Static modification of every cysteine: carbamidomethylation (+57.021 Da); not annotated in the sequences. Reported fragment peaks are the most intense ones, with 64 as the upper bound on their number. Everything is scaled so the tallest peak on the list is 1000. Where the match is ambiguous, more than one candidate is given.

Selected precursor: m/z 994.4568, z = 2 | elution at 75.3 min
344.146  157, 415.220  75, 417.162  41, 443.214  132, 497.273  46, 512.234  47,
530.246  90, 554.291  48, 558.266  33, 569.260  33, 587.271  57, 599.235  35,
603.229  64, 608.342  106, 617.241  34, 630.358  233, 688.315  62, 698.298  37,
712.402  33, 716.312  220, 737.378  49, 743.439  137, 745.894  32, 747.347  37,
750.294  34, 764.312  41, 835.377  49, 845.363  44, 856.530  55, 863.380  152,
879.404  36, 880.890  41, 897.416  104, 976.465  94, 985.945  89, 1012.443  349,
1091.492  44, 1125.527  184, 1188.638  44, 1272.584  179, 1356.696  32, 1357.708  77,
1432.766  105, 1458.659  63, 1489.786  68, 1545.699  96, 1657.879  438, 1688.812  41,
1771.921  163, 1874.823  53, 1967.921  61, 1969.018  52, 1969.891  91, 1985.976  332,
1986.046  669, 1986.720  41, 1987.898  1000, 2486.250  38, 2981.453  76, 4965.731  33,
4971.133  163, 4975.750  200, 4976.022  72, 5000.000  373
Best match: IDDVSGEFIDCEGSGLFK
Confidence: 99%
PTMs: only the fixed ones | Chemical formula: C86H130N20O32S | Explained intensity: 44% | Bonds covered: 11 of 17 | Observed mass: 1986.899 Da | Order not fixed by the main ion series: G13-K18
Fragment assignments:
- 608.342: y6
- 737.378: y7
- 897.416: y8
- 1012.443: y9
- 1125.527: y10
- 1458.659: y13
- 1545.699: y14
- 1874.823: y17
- 344.146: b3
- 443.214: b4
- 530.246: b5
- 587.271: b6
- 716.312: b7
- 863.380: b8
- 976.465: b9
- 1091.492: b10
- 879.404: y8-H2O
- 512.234: b5-H2O
- 569.260: b6-H2O
- 698.298: b7-H2O
- 845.363: b8-H2O
- 415.220: a4
- 688.315: a7
- 985.945: precursor-NH3++
- 1987.898: precursor
- 417.162: int(DDVS)

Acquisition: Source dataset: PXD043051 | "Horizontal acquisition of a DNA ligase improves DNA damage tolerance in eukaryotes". The sample material stems from Adineta vaga. The sample: material: whole animal soluble protein extract. The protein sample was treated with trypsin for digestion. Instrument for these spectra: timsTOF Pro.